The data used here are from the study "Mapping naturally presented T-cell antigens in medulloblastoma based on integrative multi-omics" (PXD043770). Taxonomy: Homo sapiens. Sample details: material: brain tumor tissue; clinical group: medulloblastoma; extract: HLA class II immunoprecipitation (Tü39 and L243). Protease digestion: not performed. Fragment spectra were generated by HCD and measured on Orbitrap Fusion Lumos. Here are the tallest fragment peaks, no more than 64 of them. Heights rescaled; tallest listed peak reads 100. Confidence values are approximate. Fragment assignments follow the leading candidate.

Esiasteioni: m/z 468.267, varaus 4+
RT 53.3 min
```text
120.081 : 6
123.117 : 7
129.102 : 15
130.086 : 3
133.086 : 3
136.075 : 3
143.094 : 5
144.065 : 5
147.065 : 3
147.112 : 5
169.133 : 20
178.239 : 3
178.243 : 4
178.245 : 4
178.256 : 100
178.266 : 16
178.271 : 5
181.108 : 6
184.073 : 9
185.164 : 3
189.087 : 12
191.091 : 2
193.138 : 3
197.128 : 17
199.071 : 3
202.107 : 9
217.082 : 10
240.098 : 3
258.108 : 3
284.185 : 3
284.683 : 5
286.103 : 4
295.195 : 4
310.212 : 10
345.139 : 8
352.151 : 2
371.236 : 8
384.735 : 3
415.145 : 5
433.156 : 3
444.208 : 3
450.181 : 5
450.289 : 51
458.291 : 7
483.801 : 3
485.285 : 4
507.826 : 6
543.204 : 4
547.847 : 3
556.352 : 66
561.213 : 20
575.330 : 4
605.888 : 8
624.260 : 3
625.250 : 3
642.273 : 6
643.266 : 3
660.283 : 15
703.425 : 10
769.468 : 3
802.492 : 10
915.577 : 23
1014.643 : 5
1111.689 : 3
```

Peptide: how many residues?
16 residues long.

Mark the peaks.
147.112: y1 +K, 575.330: y4 +NWK, 703.425: y5 +K, 802.492: y6 +V, 915.577: y7 +L, 458.291: y7²⁺, 1014.643: y8 +V, 507.826: y8²⁺, 1111.689: y9 +P, 556.352: y9²⁺, 371.236: y9³⁺, 605.888: y10²⁺ +V, 217.082: b2 +DT, 433.156: b4 +SE, 561.213: b5 +Q, 660.283: b6 +V, 129.102: y1-H2O, 130.086: y1-NH3, 199.071: b2-H2O, 286.103: b3-H2O, 415.145: b4-H2O, 543.204: b5-H2O, 642.273: b6-H2O, 189.087: a2, 169.133: int(VP-CO), 197.128: int(VP), 240.098: int(EQ-H2O), 258.108: int(EQ), 310.212: int(PVL), 345.139: int(SEQ), 444.208: int(SEQV)

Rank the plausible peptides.
DTSEQVVPVLVKNWKK
Match probability: 99%

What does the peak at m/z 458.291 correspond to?
Ion: y7²⁺. m/z: 458.291. Corresponds to the last 7 residues (LVKNWKK), charge 2+.

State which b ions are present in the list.
b2, b4, b5 and b6.

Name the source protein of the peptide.
Multidrug resistance-associated protein 1 (ABCC1, P33527), residues 248 to 263.

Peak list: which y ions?
y1, y4, y5, y6, y7, y8, y9 and y10.